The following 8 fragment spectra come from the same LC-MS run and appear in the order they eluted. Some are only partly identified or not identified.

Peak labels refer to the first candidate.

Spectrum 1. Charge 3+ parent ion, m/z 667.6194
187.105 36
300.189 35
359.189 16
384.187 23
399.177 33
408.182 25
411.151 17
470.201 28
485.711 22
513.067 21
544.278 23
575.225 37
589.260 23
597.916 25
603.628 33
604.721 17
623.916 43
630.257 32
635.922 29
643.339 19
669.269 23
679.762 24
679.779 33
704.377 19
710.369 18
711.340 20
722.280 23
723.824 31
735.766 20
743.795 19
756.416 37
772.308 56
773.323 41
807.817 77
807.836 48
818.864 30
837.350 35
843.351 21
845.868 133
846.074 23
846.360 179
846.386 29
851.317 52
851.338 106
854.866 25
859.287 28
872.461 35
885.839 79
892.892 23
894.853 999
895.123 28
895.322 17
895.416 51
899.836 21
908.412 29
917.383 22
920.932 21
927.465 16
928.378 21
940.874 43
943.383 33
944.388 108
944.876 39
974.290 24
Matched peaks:
894.853	y16²⁺
845.868	y16-H3PO4²⁺
944.388	y17²⁺
851.338	y15²⁺
885.839	y16-H2O²⁺
807.817	y14²⁺
772.308	y13²⁺
895.416	y17-H3PO4²⁺
756.416	b8
300.189	b3
859.287	y7
679.762	y11²⁺
643.339	b7
743.795	y12²⁺
Peptide candidates:
- IVSSAGQLDRDSDS(+79.97)EGER | 55%
- IVSSAGQLDRDS(+79.97)DSEGER | 40%
Neutral mass: 1999.836 Da

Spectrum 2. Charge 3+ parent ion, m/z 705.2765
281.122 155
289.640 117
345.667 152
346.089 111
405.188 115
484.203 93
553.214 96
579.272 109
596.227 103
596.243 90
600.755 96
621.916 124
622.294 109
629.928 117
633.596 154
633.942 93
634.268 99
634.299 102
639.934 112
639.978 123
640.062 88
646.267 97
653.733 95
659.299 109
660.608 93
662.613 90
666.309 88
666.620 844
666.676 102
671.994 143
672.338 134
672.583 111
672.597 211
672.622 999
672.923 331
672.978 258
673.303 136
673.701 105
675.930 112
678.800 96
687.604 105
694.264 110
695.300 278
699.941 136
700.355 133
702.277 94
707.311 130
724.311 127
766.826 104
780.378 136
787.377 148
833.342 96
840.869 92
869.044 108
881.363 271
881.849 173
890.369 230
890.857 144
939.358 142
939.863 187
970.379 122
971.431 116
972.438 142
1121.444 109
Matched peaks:
672.622	p-H3PO4³⁺
695.300	b6
890.369	y15-H3PO4²⁺
939.863	y15²⁺ isotope
881.849	y14²⁺
281.122	y4-NH3²⁺
939.358	y15²⁺
707.311	y5
970.379	b16²⁺
289.640	y4²⁺
346.089	internal DDD
1121.444	y9-H3PO4
766.826	y12²⁺
653.733	y10²⁺
Peptide candidates:
- VHDDDLLSSS(+79.97)EEEC(+57.02)KDR | 45%
- VHDDDLLSS(+79.97)SEEEC(+57.02)KDR | 30%
- VHDDDLLS(+79.97)SSEEEC(+57.02)KDR | 25%
Neutral mass: 2112.808 Da

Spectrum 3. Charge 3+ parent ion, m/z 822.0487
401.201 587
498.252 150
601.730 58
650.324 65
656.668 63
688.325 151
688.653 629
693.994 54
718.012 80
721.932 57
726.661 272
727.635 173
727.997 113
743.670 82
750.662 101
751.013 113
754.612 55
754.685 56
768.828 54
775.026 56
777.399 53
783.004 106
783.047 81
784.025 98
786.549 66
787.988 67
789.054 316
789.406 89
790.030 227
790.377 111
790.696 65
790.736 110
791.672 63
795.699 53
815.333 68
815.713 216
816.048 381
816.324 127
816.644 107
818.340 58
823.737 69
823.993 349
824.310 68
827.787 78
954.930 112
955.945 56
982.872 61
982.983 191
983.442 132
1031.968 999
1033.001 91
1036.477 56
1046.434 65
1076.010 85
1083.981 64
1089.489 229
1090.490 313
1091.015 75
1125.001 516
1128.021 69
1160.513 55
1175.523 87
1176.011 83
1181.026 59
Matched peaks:
1031.968	y19²⁺
401.201	b4
1125.001	y21²⁺
816.048	p-H2O³⁺ isotope
789.054	p-H3PO4³⁺
726.661	y20³⁺
1089.489	y20²⁺
815.713	p-H2O³⁺
982.983	y19-H3PO4²⁺
498.252	b5
983.442	y18²⁺
954.930	y17²⁺
1175.523	y22²⁺
1076.010	y21-H3PO4²⁺
1046.434	b20²⁺
Peptide candidates:
- LTADPGGSSETSSQVLENHT(+79.97)KPK picked at isotope +1 | 60%
- LTADPGGSSETSS(+79.97)QVLENHTKPK picked at isotope +1 | 10%
- LTADPGGSSETS(+79.97)SQVLENHTKPK picked at isotope +1 | 10%
Neutral mass: 2463.124 Da (M+1 peak)

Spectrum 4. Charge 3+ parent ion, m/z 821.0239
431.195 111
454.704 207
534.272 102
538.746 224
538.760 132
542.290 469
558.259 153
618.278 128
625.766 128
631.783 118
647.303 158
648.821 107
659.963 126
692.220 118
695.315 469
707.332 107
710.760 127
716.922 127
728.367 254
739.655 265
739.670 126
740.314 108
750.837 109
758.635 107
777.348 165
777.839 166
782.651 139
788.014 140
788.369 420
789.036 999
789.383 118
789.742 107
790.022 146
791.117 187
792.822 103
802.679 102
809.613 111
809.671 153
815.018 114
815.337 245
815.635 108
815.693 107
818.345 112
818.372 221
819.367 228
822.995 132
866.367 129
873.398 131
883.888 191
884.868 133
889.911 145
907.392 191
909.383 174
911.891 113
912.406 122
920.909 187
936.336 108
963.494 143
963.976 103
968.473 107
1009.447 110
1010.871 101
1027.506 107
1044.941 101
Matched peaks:
542.290	y6
695.315	b6
788.369	p-H3PO4³⁺
728.367	y7
815.337	p-NH3³⁺
818.372	b14-H3PO4²⁺
883.888	y15²⁺
907.392	b8
909.383	y8
777.839	y13²⁺
558.259	b5
815.018	p-H2O³⁺
Peptide candidates:
- RDASQHPDPAWYQT(+79.97)WPGPGSK | 75%
- RDASQHPDPAWY(+79.97)QTWPGPGSK | 10%
Neutral mass: 2460.050 Da

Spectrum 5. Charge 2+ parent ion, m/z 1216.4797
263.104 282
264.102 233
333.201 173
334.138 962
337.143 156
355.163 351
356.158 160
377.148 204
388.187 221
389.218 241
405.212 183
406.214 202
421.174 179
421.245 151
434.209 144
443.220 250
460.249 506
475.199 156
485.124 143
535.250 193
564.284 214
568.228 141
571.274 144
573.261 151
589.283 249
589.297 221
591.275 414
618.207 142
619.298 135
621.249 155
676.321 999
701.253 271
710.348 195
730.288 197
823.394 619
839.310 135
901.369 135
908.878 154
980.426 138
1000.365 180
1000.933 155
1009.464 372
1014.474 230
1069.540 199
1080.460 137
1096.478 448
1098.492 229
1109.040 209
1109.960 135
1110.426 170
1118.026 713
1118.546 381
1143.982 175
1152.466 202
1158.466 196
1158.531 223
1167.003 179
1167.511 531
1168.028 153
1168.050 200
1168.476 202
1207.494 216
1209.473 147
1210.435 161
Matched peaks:
676.321	y6
334.138	b3
823.394	y7
1167.511	p-H3PO4²⁺
460.249	y4
1096.478	y10
591.275	b6
1009.464	y9
263.104	b2
443.220	y4-NH3
389.218	y3
589.297	y5
1207.494	p-H2O²⁺
405.212	internal VTGF
1000.365	y18²⁺
1000.933	y19-H3PO4²⁺
573.261	b6-H2O
571.274	y5-H2O
839.310	y15-NH3²⁺
Peptide candidates:
- FDAVTGFDS(+79.97)DNSSGEFSEANQK | 60%
- FDAVTGFDSDNS(+79.97)SGEFSEANQK | 30%
- FDAVT(+79.97)GFDSDNSSGEFSEANQK | 5%
Neutral mass: 2430.945 Da

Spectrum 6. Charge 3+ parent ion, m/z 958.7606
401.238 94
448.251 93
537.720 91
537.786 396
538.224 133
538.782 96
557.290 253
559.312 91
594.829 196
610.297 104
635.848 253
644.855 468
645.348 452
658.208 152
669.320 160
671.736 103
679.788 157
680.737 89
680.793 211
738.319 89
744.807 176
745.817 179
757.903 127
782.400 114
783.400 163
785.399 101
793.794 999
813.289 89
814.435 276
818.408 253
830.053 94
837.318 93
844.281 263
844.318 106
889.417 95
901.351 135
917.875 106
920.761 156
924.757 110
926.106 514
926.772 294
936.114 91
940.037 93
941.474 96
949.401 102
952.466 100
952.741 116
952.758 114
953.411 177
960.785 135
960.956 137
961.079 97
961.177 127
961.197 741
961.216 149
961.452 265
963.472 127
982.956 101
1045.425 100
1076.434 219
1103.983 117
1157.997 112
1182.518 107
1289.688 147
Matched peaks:
793.794	y12²⁺
926.106	p-H3PO4³⁺
644.855	b12²⁺
537.786	b10²⁺
814.435	b15²⁺
844.281	y6
635.848	b12-H2O²⁺
744.807	y12-H3PO4²⁺
658.208	y5
757.903	b14²⁺
952.758	p-H2O³⁺
844.318	y13²⁺
671.736	y10-H2O²⁺
680.737	y10²⁺
Peptide candidates:
- LLTSSHHNALLTPELDC(+57.02)QWDS(+79.97)DNK | 55%
Neutral mass: 2873.260 Da

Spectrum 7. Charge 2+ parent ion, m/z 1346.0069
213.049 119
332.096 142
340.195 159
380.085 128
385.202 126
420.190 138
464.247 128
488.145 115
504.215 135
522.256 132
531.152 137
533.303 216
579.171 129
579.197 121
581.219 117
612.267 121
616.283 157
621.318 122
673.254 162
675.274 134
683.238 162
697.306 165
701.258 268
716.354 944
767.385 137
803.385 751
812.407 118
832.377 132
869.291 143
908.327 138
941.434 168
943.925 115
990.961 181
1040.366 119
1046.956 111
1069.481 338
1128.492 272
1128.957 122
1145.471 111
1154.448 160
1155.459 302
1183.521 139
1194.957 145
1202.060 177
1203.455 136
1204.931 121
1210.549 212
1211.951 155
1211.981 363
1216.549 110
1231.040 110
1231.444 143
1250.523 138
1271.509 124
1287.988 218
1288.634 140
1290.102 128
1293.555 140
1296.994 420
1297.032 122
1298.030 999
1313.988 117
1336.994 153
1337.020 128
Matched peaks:
716.354	y6
803.385	y7
1069.481	y9
701.258	b7-H2O
1203.455	y20²⁺
1337.020	p-H2O²⁺
1297.032	p-H3PO4²⁺
1216.549	y10
Peptide candidates:
- GLN(+0.98)GC(+57.02)ESPDADDY(+79.97)FEHSPLSEDR | 30%
- GLNGC(+57.02)ES(+79.97)PDADDYFEHSPLSEDR picked at isotope +1 | 15%
- GLNGC(+57.02)ESPDADDY(+79.97)FEHSPLSEDR picked at isotope +1 | 15%
Neutral mass: 2689.999 Da

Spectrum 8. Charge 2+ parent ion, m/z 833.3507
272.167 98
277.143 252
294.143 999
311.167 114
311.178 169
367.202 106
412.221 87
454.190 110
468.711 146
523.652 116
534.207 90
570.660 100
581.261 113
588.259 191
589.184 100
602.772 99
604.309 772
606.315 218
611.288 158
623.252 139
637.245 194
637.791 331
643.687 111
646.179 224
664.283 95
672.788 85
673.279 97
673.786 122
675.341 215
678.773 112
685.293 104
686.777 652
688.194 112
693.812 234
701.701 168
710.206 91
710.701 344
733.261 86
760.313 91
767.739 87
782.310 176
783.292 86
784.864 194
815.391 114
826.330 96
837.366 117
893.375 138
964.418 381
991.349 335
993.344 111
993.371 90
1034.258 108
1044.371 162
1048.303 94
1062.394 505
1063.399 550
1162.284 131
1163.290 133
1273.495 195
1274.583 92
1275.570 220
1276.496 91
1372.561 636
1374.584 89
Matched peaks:
294.143	y2
604.309	y5
686.777	b12²⁺
1372.561	b12
1063.399	b9 isotope
1062.394	b9
964.418	b9-H3PO4
991.349	b8
637.791	b12-H3PO4²⁺
675.341	y6
1273.495	b11
637.245	b11²⁺
588.259	b11-H3PO4²⁺
1044.371	b9-H2O
893.375	b8-H3PO4
311.167	internal PNV
367.202	b4-H3PO4
1274.583	b12-H3PO4
760.313	b13²⁺
733.261	b6
Peptide candidates:
- S(+79.97)LPSHMEEAPNVFQ | 50%
- SLPS(+79.97)HMEEAPNVFQ | 50%
Neutral mass: 1664.687 Da

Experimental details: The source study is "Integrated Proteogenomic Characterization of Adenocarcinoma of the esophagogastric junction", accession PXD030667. Derived from Homo sapiens. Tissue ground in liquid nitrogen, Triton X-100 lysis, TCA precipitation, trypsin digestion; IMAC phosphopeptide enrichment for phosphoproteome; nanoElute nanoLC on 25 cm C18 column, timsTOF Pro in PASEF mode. Digest: trypsin.